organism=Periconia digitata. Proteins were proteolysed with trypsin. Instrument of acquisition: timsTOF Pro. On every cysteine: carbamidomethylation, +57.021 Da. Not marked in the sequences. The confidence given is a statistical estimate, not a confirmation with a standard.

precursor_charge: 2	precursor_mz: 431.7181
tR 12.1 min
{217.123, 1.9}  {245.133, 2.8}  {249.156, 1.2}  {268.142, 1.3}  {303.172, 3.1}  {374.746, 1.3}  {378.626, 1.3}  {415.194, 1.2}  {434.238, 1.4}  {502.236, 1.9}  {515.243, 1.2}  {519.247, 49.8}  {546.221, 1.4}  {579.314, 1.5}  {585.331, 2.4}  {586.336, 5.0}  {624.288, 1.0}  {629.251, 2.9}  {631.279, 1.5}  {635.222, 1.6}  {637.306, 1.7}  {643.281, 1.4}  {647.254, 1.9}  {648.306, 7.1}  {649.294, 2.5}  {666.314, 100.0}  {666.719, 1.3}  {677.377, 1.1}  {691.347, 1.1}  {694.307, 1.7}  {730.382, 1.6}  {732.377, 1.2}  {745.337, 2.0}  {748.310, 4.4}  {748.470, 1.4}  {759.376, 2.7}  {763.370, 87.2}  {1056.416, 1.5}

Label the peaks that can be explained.
303.17 [y3 +AGR] | 519.25 [y5 +SE] | 666.31 [y6 +F] | 763.37 [y7 +P] | 415.19 [y4-NH3] | 648.31 [y6-H2O] | 649.29 [y6-NH3]

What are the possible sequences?
* VPFSEAGR | good

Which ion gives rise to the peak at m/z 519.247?
m/z 519.247 is y5: the last 5 residues (SEAGR), charge 1+.

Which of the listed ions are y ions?
y3, y5, y6 and y7.

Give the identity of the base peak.
m/z: 666.314 | Ion: y6 | Description: the last 6 residues (FSEAGR), charge 1+